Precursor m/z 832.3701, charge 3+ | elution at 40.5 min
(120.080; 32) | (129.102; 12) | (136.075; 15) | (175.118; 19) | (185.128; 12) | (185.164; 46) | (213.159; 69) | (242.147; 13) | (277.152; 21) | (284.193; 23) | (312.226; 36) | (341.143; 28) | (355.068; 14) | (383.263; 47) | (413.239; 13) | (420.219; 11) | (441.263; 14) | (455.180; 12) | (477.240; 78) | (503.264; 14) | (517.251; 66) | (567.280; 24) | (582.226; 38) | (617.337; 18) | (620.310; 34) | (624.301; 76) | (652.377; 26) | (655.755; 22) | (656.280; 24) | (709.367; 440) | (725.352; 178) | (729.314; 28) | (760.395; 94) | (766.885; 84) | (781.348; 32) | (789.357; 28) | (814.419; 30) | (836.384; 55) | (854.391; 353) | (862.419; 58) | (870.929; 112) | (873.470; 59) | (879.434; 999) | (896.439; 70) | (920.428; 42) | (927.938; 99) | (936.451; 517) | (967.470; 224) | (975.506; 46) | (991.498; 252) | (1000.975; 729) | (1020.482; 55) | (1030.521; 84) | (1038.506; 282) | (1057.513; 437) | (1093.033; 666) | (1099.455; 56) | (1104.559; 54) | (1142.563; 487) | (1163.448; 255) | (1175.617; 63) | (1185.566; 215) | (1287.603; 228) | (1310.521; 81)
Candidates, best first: {"GGEATRM[Oxidation]EEGEFFAIETFGSTGR": "90%"}
Modifications: oxidation on M7 | Molecular formula: C106H159N29O39S | Theoretical neutral mass: 2494.1071 Da | Matched intensity: 25% | Backbone bonds with an ion: 10 of 22 | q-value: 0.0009 | Source protein: Methionine aminopeptidase 2 (PPAR00522_LOCUS16391, A0A7S0YJQ9) | Order taken from the database: G1-E11, S20-G22
Annotation: F immonium at 120.080; y1 at 175.118; y4 at 420.219; y5 at 477.240; b11++ at 582.226; y6 at 624.301; b12++ at 655.755; y7 at 725.352; b13++ at 729.314; y8-H2O at 836.384; y8 at 854.391; y9 at 967.470; y10-H2O at 1020.482; y10 at 1038.506; b11-CH4SO at 1099.455; b11 at 1163.448; y11 at 1185.566; b12 at 1310.521

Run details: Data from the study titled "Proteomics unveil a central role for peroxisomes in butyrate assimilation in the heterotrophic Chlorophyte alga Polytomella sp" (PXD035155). Organism: Polytomella sp. SAG 198.80. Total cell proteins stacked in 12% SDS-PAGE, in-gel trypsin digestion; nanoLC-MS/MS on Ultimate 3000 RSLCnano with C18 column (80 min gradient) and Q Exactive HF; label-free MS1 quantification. The sample: strain: SAG 198.80; material: cells; medium: HAP medium with acetate (1 gC/L); time: exponential growth phase. Protein digestion was performed with trypsin. Acquisition was done on Q Exactive HF.